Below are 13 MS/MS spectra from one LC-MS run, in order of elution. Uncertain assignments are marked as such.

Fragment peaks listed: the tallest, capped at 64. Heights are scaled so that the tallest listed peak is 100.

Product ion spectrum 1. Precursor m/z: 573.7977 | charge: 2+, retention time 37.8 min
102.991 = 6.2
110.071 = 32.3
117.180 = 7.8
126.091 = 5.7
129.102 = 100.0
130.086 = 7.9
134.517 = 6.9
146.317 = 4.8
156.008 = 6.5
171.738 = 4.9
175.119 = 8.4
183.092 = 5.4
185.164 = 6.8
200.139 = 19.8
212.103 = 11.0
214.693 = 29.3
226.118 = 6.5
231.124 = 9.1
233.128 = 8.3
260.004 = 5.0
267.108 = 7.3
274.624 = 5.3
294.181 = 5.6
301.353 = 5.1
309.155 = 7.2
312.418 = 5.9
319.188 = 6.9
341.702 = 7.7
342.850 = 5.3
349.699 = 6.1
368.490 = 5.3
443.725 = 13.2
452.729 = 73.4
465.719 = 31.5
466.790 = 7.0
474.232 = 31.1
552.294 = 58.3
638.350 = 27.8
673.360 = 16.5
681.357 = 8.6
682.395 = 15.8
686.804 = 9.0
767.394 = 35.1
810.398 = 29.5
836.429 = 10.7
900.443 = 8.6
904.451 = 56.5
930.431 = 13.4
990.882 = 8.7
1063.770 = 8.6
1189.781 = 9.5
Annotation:
y2 +FK	294.181
y5 +SEK	638.350
y6 +E	767.394
y7 +H	904.451
y7^2+	452.729
y1-18	129.102
y1-17	130.086
y7-18^2+	443.725
b2-17	226.118
imm. H	110.071
Proposed peptide: AK[Carbamyl]HESEKFK
Certainty: fair
Competing matches: AKHESEK[Carbamyl]FK, speculative
Protein match: Nebulin (Neb, A0A571BF58)

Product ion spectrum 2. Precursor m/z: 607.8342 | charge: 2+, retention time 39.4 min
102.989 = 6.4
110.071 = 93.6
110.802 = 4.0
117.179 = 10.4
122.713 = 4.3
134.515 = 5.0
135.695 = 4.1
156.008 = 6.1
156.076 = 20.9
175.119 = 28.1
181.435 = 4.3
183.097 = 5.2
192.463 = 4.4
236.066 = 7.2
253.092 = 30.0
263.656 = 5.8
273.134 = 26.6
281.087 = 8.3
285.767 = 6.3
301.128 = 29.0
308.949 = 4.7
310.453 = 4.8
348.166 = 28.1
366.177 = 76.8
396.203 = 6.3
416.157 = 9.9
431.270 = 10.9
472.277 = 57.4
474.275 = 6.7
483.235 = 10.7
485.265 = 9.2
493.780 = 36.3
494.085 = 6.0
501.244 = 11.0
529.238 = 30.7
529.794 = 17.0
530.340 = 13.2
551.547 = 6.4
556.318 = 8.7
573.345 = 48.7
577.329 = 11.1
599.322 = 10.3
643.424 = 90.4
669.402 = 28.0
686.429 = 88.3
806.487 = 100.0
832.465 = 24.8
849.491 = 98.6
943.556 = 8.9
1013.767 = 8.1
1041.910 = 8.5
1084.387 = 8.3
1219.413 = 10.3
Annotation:
y1 +R	175.119
y3 +QK[Carbamyl]	474.275
y4 +V	573.345
y5 +I	686.429
y6 +Y	849.491
y7^2+ +H	493.780
b3 +IDH	366.177
b4 +Y	529.238
y4-17	556.318
y5-17	669.402
y6-17	832.465
y7-17^2+	485.265
b3-18	348.166
a4	501.244
p-17^2+	599.322
internal DH	253.092
internal HY-28	273.134
internal HY	301.128
internal DHY	416.157
imm. H	110.071
Proposed peptide: IDHYIVQK[Carbamyl]R
Certainty: good
Competing matches: none in contention
Chemical formula: C54H87N17O15; Calculated mass: 1213.6568 Da; Backbone bonds with an ion: 6 of 8; Protein match: Titin (Ttn, A2ASS6); Order taken from the database: I1-D2, Q7-K8

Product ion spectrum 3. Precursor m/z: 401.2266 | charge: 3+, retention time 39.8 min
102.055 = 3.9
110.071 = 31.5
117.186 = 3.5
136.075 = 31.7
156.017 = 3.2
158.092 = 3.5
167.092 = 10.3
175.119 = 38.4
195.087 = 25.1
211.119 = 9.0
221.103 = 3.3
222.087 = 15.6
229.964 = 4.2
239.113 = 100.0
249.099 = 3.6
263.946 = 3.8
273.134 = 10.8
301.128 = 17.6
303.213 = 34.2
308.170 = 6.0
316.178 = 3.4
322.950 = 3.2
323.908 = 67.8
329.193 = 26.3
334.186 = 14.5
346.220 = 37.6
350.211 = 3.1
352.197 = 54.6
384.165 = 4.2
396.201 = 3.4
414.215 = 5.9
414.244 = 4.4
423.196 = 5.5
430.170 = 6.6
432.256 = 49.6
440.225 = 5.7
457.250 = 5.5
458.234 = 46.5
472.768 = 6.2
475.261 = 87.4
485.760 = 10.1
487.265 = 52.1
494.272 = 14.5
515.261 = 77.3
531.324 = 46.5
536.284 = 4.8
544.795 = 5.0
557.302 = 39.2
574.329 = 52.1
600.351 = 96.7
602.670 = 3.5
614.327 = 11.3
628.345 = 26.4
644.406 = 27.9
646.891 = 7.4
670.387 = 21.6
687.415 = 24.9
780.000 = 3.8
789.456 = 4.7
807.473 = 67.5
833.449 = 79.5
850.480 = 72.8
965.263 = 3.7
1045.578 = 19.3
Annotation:
y1 +R	175.119
y2 +K[Carbamyl]	346.220
y3 +E	475.261
y4 +V	574.329
y5 +I	687.415
y6 +Y	850.480
y7^2+ +H	494.272
y8^2+ +T	544.795
b3 +ITH	352.197
b4 +Y	515.261
b5 +I	628.345
y1-17	158.092
y2-17	329.193
y3-18	457.250
y3-17	458.234
y4-17	557.302
y5-17	670.387
y6-17	833.449
y7-17^2+	485.760
y8-17^2+	536.284
b3-18	334.186
a4	487.265
a5	600.351
internal TH-28	211.119
internal TH-18	221.103
internal TH	239.113
internal HY-28	273.134
internal HY	301.128
internal HYI	414.215
imm. E	102.055
imm. H	110.071
imm. Y	136.075
Proposed peptide: ITHYIVEK[Carbamyl]R
Certainty: good
Competing matches: none in contention
Chemical formula: C54H88N16O15; Calculated mass: 1200.6615 Da; Backbone bonds with an ion: 8 of 8; Protein match: Titin (Ttn, A2ASS6); Order taken from the database: none

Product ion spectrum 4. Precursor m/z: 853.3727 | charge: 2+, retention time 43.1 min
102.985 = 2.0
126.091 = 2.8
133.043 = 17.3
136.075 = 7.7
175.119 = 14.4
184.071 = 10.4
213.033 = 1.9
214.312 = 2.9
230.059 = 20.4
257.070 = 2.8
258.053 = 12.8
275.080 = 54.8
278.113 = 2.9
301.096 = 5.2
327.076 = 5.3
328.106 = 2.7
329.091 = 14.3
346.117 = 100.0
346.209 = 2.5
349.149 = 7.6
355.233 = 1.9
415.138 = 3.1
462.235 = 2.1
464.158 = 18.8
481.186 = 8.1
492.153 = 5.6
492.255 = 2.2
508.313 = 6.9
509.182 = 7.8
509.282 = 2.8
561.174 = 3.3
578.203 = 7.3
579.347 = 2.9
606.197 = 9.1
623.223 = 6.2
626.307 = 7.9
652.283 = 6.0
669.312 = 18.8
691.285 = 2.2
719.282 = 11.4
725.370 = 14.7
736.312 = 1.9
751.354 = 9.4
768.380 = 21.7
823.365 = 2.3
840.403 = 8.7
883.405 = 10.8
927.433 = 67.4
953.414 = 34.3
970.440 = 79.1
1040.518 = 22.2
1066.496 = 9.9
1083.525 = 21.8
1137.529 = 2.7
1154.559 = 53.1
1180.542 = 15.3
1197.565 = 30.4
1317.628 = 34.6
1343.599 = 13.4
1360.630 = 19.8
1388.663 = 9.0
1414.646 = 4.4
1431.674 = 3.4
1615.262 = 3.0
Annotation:
y1 +R	175.119
y3 +YK[Carbamyl]	509.282
y4 +C[Carbamidomethyl]	669.312
y5 +V	768.380
y6 +D	883.405
y7 +S	970.440
y8 +I	1083.525
y9 +N	1197.565
y10 +Y	1360.630
y11 +A	1431.674
b2 +C[Carbamidomethyl]N	275.080
b3 +A	346.117
b4 +Y	509.182
b5 +N	623.223
b6 +I	736.312
y3-17	492.255
y4-17	652.283
y5-17	751.354
y7-17	953.414
y8-17	1066.496
y9-17	1180.542
y10-17	1343.599
y11-17	1414.646
b2-18	257.070
b2-17	258.053
b3-18	328.106
b3-17	329.091
b4-17	492.153
b5-17	606.197
b6-17	719.282
a1	133.043
a4	481.186
internal YN	278.113
internal NAY	349.149
internal AYNI	462.235
imm. Y	136.075
Proposed peptide: C[Carbamidomethyl]NAYNISDVC[Carbamidomethyl]YK[Carbamyl]R
Certainty: good
Competing matches: none in contention
Chemical formula: C70H108N22O24S2; Calculated mass: 1704.7348 Da; Backbone bonds with an ion: 10 of 12; Protein match: Nebulin (Neb, A0A571BF58); Order taken from the database: C1-N2, Y11-K12

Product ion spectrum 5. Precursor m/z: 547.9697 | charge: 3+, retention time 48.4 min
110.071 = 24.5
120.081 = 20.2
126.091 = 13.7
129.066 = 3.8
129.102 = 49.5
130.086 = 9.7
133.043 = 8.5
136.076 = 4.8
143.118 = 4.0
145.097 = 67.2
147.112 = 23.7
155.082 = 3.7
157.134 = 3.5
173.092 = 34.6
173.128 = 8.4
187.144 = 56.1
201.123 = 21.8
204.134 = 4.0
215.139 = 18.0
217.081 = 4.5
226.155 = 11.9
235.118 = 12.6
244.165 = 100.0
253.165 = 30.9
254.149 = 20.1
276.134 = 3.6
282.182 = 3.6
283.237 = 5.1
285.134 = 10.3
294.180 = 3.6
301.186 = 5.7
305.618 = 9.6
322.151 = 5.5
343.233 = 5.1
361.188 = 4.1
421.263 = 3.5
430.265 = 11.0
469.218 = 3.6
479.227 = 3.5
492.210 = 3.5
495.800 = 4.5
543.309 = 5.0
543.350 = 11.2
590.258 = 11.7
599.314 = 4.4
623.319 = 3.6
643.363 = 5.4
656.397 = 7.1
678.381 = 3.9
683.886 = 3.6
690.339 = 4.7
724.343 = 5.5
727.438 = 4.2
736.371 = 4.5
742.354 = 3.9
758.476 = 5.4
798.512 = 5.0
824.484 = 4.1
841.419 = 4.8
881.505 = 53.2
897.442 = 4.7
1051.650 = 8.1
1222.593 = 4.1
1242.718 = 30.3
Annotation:
y1 +K	147.112
y2 +P	244.165
y3 +V	343.233
y4 +S	430.265
y5 +I	543.350
b2 +TA	173.092
b7	742.354
b8 +V	841.419
y1-18	129.102
y1-17	130.086
y2-18	226.155
b2-18	155.082
b7-18	724.343
a2	145.097
internal SPH	322.151
internal SPHF	469.218
imm. H	110.071
imm. F	120.081
imm. K(ac)-17	126.091
imm. K(ac)	143.118
Proposed peptide: TASPHFTVSK[Acetyl]ISVPK with an M+1 precursor
Certainty: firm
Competing matches: none in contention
Chemical formula: C75H121N19O22; Calculated mass: 1639.8934 Da; Backbone bonds with an ion: 8 of 14; Protein match: Titin (Ttn, A2ASS6); Order taken from the database: T1-A2, S3-T7, S9-K10

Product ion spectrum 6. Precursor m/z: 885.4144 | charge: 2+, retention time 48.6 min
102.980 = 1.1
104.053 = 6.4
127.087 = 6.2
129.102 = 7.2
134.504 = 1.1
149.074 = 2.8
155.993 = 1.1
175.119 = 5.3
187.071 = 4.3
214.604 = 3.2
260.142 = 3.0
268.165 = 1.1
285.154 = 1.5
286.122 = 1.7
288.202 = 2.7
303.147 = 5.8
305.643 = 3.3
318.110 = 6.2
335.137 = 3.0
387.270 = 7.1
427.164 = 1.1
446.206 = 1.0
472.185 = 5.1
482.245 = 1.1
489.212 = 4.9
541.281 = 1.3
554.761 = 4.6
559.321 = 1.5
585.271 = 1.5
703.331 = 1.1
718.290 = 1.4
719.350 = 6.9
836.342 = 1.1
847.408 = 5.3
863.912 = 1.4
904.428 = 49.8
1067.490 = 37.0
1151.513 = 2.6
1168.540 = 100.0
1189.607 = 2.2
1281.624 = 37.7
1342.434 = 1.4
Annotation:
y1 +R	175.119
y2 +L	288.202
y3 +V	387.270
y5 +GD	559.321
y6 +C[Carbamidomethyl]	719.350
y7 +Q	847.408
y8 +G	904.428
y9 +Y	1067.490
y10 +T	1168.540
y11 +I	1281.624
b2 +GE	187.071
b3 +M	318.110
y10-17	1151.513
imm. M	104.053
Proposed peptide: GEMK[Acetyl]ITYGQC[Carbamidomethyl]GDVLR with an M+1 precursor
Certainty: good
Competing matches: none in contention
Chemical formula: C74H121N21O25S2; Calculated mass: 1767.8284 Da; Backbone bonds with an ion: 12 of 14; Order taken from the database: G1-E2, G11-D12

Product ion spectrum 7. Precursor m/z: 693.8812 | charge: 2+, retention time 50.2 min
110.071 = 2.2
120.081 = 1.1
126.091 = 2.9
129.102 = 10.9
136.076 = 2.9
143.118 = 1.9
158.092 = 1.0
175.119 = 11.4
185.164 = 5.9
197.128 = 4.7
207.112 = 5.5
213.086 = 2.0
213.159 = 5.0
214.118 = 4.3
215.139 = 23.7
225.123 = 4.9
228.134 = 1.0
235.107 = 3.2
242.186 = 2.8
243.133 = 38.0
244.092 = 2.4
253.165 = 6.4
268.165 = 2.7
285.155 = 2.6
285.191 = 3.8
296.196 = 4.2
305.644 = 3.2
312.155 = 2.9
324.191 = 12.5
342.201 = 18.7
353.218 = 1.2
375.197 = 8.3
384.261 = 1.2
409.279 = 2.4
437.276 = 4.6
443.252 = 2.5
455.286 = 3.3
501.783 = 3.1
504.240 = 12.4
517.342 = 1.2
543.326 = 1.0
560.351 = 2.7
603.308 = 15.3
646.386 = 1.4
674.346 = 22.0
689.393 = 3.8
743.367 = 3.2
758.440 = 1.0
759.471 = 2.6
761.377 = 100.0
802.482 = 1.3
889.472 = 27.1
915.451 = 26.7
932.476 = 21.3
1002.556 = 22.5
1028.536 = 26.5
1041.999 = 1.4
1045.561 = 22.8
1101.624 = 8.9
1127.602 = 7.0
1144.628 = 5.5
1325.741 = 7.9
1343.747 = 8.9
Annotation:
y1 +R	175.119
y3 +AE	375.197
y4 +E	504.240
y5 +V	603.308
y6 +A	674.346
y7 +S	761.377
y8 +K[Carbamyl]	932.476
y9 +L	1045.561
y10 +V	1144.628
b2 +EL	243.133
b3 +V	342.201
b4 +L	455.286
y1-17	158.092
y7-18	743.367
y8-17	915.451
y9-17	1028.536
y10-17	1127.602
b2-18	225.123
b3-18	324.191
b4-18	437.276
a2	215.139
internal LV-28	185.164
internal LV	213.159
internal LK[Carbamyl]	285.191
internal VLK[Carbamyl]	384.261
Proposed peptide: ELVLK[Carbamyl]SAVEAER
Certainty: good
Competing matches: none in contention
Chemical formula: C59H103N17O21; Calculated mass: 1385.7514 Da; Backbone bonds with an ion: 9 of 11; Protein match: Dolichyl-diphosphooligosaccharide--protein glycosyltransferase subunit 1 (Rpn1, Q91YQ5); Order taken from the database: E1-L2, A10-E11

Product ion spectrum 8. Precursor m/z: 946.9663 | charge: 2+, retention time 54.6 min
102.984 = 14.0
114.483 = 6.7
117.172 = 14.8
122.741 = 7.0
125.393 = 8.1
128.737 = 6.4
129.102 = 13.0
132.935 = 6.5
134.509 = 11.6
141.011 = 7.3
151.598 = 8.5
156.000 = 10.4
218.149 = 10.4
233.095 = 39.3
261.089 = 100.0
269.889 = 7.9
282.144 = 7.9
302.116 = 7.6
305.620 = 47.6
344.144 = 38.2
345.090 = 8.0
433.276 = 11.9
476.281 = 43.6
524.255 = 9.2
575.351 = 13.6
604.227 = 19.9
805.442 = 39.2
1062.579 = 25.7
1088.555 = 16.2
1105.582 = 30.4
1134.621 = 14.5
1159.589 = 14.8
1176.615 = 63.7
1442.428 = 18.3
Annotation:
y2 +AK	218.149
y4 +SK[Carbamyl]	476.281
y5 +V	575.351
y7 +ET	805.442
y10 +SNV	1105.582
y11 +A	1176.615
b2 +ME	261.089
b5 +IDD	604.227
y1-18	129.102
y10-17	1088.555
y11-17	1159.589
a2	233.095
internal IDD	344.144
Proposed peptide: MEIDDLASNVETVSK[Carbamyl]AK
Certainty: good
Competing matches: none in contention
Chemical formula: C78H133N21O31S; Calculated mass: 1891.9197 Da; Backbone bonds with an ion: 8 of 16; Protein match: Myosin-2 (Myh2, G3UW82); Order taken from the database: M1-E2, I3-D5, S8-V10, E11-T12, S14-K15, A16-K17

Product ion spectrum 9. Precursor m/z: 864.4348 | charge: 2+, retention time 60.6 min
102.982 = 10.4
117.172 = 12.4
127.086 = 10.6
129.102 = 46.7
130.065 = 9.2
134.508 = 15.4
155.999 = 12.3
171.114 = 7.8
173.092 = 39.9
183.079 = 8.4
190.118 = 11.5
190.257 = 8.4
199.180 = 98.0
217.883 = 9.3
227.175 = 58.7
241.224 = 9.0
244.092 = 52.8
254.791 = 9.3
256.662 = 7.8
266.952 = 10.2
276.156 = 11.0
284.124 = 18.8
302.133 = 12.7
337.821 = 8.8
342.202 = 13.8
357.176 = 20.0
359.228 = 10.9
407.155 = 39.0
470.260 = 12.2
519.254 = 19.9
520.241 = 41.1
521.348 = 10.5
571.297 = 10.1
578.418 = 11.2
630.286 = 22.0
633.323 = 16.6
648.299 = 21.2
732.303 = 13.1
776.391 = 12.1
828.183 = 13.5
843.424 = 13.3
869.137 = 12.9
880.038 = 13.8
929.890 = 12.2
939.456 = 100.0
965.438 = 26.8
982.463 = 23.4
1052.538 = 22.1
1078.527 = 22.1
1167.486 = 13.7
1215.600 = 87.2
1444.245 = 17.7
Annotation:
y2 +EK	276.156
y4 +GW	519.254
y5 +E	648.299
b2 +IL	227.175
b3 +D	342.202
b4 +Q	470.260
b5 +Y	633.323
y1-18	129.102
y5-18	630.286
a2	199.180
internal LDQ	357.176
internal DQY	407.155
internal LDQY	520.241
Proposed peptide: ILDQYLYK[Acetyl]EGWEK with an M+1 precursor
Certainty: firm
Competing matches: none in contention
Chemical formula: C82H119N17O24; Calculated mass: 1725.8614 Da; Backbone bonds with an ion: 7 of 12; Protein match: Nebulin (Neb, A0A571BF58); Order taken from the database: L6-K8, G10-W11, E12-K13

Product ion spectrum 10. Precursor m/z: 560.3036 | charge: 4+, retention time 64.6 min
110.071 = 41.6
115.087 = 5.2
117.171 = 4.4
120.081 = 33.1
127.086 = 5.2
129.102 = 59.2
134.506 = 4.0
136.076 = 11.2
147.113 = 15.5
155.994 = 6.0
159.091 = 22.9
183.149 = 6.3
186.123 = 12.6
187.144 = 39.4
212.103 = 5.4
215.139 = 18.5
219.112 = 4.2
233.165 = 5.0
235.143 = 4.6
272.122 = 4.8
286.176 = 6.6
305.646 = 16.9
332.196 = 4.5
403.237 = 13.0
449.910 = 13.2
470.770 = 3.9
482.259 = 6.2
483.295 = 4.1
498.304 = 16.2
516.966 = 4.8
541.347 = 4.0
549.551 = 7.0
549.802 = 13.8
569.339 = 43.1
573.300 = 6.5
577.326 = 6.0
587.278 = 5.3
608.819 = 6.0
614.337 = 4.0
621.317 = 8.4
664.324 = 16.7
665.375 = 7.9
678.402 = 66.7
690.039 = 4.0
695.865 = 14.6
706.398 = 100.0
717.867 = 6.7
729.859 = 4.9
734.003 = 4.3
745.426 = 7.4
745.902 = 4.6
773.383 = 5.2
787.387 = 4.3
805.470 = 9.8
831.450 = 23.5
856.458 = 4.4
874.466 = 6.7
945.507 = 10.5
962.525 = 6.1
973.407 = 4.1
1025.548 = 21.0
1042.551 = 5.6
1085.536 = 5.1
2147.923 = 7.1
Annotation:
y1 +K	147.113
y4 +C[Carbamidomethyl]K[Carbamyl]W	664.324
y6 +PI	874.466
y8 +PN	1085.536
b4	498.304
b5 +A	569.339
b6 +H	706.398
b7 +V	805.470
b7^2+	403.237
b9 +YG	1025.548
b10^2+ +K	577.326
y1-18	129.102
b2-17^2+	127.086
a5	541.347
a6	678.402
imm. H	110.071
imm. Y	136.076
imm. W	159.091
Proposed peptide: LRVEAHVYGKPNPIC[Carbamidomethyl]K[Carbamyl]WK
Certainty: tentative
Competing matches: LRVEAHVYGK[Carbamyl]PNPIC[Carbamidomethyl]KWK, speculative
Protein match: Titin (Ttn, A2ASS6)

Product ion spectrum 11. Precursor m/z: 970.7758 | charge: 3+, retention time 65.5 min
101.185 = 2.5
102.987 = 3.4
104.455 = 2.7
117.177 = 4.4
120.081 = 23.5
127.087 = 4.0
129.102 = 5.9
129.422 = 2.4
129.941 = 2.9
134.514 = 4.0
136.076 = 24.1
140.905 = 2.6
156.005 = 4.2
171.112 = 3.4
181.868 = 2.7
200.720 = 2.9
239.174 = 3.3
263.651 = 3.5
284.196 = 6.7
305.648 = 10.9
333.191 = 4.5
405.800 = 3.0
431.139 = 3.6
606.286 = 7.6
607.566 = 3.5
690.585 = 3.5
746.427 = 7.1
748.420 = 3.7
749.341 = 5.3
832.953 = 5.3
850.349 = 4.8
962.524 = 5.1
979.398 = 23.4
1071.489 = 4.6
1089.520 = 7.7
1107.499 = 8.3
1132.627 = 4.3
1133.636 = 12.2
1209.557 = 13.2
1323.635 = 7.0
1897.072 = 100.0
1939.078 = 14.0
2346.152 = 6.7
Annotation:
y2 +WK	333.191
y5 +SGE	606.286
y7 +ED	850.349
y8 +E	979.398
b8	749.341
b12	1089.520
y1-18	129.102
imm. F	120.081
imm. Y	136.076
Proposed peptide: APVYSGSSPVSGYFVDFK[Acetyl]EEDSGEWK with an M+1 precursor
Certainty: tentative
Competing matches: none in contention

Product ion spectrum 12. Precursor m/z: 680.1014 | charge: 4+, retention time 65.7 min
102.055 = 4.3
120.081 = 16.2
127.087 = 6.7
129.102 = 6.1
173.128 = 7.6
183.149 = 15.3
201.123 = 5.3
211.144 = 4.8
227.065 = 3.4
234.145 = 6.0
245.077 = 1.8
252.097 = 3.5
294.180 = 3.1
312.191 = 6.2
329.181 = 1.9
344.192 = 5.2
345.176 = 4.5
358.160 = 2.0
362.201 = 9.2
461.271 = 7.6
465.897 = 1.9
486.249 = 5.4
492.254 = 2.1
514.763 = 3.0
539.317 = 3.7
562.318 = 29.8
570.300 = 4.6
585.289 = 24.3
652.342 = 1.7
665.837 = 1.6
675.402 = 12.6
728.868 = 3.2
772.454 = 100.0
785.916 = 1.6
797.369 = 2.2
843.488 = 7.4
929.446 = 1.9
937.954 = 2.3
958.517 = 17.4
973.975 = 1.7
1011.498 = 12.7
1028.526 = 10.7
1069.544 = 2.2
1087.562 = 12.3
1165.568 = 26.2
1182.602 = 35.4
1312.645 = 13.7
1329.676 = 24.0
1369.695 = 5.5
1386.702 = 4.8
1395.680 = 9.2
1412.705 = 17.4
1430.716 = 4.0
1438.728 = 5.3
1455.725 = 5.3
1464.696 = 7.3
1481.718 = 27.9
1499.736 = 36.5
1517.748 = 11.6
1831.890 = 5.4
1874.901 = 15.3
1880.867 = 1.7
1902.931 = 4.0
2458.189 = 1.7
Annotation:
y2 +SK	234.145
y3 +Q	362.201
y4 +V	461.271
y5 +T	562.318
y6 +I	675.402
y7 +P	772.454
y8 +A	843.488
y9 +D	958.517
y10 +E	1087.562
b4	585.289
b6 +PD	797.369
b8 +TL	1011.498
b9 +K[Carbamyl]	1182.602
b10 +F	1329.676
b11 +T	1430.716
b12 +S	1517.748
b15 +IED	1874.901
b15^2+	937.954
y1-18	129.102
y3-18	344.192
y3-17	345.176
y10-18	1069.544
b9-17	1165.568
b10-17	1312.645
b11-18	1412.705
b12-18	1499.736
b15-17^2+	929.446
internal SI-28	173.128
internal PI-28	183.149
internal SI	201.123
internal PI	211.144
internal ED-18	227.065
internal ED	245.077
internal PIT-18	294.180
internal PIT	312.191
internal TVQ	329.181
internal IED	358.160
internal PITVQ	539.317
imm. E	102.055
imm. F	120.081
Proposed peptide: YRQHPDTLK[Carbamyl]FTSIEDAPITVQSK
Certainty: good
Competing matches: none in contention
Chemical formula: C120H189N33O39; Calculated mass: 2716.3820 Da; Backbone bonds with an ion: 16 of 22; Protein match: Nebulin (Neb, A0A571BF58); Order taken from the database: Y1-H4, P5-D6, T7-L8, S22-K23

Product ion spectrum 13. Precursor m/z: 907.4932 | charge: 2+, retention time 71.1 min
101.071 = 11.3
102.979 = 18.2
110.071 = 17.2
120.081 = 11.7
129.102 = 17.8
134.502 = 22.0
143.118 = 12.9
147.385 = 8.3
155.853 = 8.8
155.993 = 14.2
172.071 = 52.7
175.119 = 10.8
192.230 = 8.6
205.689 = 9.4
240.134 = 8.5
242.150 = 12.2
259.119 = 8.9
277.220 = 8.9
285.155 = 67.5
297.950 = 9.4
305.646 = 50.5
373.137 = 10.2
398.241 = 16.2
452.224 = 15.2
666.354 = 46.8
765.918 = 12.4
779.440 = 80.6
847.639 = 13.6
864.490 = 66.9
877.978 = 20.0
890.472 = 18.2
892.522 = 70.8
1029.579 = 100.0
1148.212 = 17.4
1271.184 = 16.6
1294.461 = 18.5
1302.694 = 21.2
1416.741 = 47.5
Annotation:
y1 +R	175.119
y3 +YN	452.224
y5 +TL	666.354
y6 +I	779.440
y7 +I	892.522
y8 +H	1029.579
y10 +C[Carbamidomethyl]L	1302.694
y11 +N	1416.741
b1 +[Carbamyl]-Q	172.071
b2 +L	285.155
b3 +L	398.241
imm. Q	101.071
imm. H	110.071
Proposed peptide: [Carbamyl]-QLLNC[Carbamidomethyl]LHIITLYNR
Certainty: good
Competing matches: none in contention
Chemical formula: C80H132N24O22S; Calculated mass: 1812.9669 Da; Backbone bonds with an ion: 10 of 13; Order taken from the database: C5-L6, T10-L11, Y12-N13

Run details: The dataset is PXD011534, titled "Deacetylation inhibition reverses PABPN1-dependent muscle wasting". Derived from Mus musculus. The study asks how reduced PABPN1 levels cause muscle wasting by comparing proteome and acetylome of mouse muscles expressing shRNA against PABPN1 with control muscles. Acetylated peptides were enriched with anti-acetyl-lysine beads and analysed alongside total proteomes. Muscle protein reduced (DTT), alkylated (IAA), trypsin-digested; acetyl-lysine peptides enriched with PTMScan immunoaffinity beads, C18 cleanup; one-hour gradient on Q Exactive HF, technical duplicates. Sample details: genotype: PABPN1 knockdown (shRNA); extract: acetyl-lysine peptide enrichment. The proteins were cleaved with trypsin.